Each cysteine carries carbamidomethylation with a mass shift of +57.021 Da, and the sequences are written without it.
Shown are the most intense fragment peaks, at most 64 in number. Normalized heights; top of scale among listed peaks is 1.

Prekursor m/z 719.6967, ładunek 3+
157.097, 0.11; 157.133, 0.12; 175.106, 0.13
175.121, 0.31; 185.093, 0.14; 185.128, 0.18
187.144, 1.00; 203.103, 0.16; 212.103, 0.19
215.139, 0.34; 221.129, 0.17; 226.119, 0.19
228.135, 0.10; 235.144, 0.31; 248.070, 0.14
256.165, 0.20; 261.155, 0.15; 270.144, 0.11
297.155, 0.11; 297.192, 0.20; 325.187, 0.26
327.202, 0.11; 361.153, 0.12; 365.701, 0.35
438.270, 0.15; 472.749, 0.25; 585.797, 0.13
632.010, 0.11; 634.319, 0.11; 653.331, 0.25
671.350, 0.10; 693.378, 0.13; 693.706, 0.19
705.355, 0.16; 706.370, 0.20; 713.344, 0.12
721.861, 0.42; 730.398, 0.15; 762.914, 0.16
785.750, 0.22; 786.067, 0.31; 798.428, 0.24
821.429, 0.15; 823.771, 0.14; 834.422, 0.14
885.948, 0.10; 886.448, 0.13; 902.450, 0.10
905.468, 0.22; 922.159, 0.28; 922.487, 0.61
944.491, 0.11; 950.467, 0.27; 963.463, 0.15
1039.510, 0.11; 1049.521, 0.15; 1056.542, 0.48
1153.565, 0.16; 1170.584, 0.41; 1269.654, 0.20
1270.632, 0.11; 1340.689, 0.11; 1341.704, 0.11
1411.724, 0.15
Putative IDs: unassigned
Measured neutral mass: 2156.068 Da

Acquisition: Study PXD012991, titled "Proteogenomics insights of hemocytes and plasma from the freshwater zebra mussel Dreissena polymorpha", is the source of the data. Sampled organism(s): Dreissena polymorpha. Proteolysis was carried out with trypsin. The mass spectrometer was Q Exactive.